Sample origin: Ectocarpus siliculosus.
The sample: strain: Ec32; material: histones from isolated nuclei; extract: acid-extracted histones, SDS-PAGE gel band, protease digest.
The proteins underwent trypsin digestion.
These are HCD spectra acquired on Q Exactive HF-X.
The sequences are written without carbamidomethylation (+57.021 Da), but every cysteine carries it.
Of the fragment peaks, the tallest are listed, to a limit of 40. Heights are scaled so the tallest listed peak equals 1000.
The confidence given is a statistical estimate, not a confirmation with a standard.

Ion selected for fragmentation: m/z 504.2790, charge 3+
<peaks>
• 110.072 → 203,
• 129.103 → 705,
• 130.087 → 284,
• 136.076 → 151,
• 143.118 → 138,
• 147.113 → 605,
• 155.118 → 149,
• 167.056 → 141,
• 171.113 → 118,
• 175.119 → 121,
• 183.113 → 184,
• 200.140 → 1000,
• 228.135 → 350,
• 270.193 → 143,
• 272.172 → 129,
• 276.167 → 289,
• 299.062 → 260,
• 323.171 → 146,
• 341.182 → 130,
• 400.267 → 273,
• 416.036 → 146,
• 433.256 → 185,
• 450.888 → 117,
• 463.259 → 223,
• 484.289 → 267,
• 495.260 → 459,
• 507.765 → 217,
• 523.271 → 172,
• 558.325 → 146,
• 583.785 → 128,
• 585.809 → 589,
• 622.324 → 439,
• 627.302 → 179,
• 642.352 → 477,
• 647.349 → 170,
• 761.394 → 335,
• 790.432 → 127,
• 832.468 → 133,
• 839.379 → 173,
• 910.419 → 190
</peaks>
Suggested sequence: NLIGVSHSEAEVKK, 90%
PTMs: none
Chemical formula: C65H111N19O22
Matched intensity: 44%
Bond coverage: 5 of 13
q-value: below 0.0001
From protein: Ubiquinol cytochrome c reductase cytochrome c1 prec (ISS) (QCR, D7FVX8)
Residues: 91-104
Observed mass: 1509.815 Da
Order not fixed by the main ion series: N1-L2, G4-V5, S6-H7, S8-K13
Peak assignments: 147.113 y1 | 790.432 y7 | 507.765 y9²⁺ | 585.809 y11²⁺ | 642.352 y12²⁺ | 228.135 b2 | 129.103 y1-H2O | 130.087 y1-NH3 | 200.140 a2 | 110.072 imm(H)